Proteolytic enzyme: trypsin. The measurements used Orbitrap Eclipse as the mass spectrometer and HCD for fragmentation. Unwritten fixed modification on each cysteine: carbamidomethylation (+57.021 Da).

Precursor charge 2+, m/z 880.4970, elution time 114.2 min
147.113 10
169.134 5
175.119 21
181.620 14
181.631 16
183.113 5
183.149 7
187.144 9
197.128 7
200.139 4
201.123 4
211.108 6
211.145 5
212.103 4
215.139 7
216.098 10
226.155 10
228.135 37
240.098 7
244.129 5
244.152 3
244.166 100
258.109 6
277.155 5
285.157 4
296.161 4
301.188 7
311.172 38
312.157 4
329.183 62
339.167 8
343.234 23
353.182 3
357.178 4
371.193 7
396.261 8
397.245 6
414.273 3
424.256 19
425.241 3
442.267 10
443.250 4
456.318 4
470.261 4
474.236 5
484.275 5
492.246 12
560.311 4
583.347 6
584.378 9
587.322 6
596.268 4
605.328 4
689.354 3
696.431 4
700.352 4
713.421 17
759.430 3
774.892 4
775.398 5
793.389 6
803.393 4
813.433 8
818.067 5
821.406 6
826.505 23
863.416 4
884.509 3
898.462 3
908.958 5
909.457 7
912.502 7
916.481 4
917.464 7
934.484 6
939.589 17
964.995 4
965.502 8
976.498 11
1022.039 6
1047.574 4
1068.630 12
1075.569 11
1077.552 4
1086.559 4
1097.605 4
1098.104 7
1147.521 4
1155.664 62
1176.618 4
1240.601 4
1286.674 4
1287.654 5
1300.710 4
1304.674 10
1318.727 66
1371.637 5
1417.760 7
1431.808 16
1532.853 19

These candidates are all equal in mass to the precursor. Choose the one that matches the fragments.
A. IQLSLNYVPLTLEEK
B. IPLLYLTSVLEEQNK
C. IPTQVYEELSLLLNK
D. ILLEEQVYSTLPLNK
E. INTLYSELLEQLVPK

Choice E, INTLYSELLEQLVPK.

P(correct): 0.99
Labelled peaks:
y2 244.166
y11 1318.727
b3 329.183
y10 1155.664
b3-H2O 311.172
b2 228.135
y3 343.234
y7 826.505
y13 1532.853
b4-H2O 424.256
y8 939.589
y6 713.421
y12 1431.808
int. NTLY 492.246
y9 1068.630
y2-H2O 226.155
b4 442.267
y1 147.113
int. NT 216.098
b11 1304.674
y5 584.378
int. TL-CO 187.144
int. TL 215.139
int. LEQ 371.193
b8-NH3 917.464
a3 301.188
b12 1417.760
int. VP 197.128
int. EQ-H2O 240.098
int. EQ 258.109
b7 821.406
b5-H2O 587.322
b8 934.484
b2-NH3 211.108
int. LY 277.155
int. LLEQ 484.275
int. VP-CO 169.134
b11-NH3 1287.654
b7-H2O 803.393
b5 605.328
b8-H2O 916.481
int. SELL 443.250
int. EQLV 470.261
a2 200.139
y4 456.318
b11-H2O 1286.674
b3-NH3 312.157
y11-H2O 1300.710
b10 1176.618
b9 1047.574
b4-NH3 425.241
a4 414.273
int. LEQ-H2O 353.182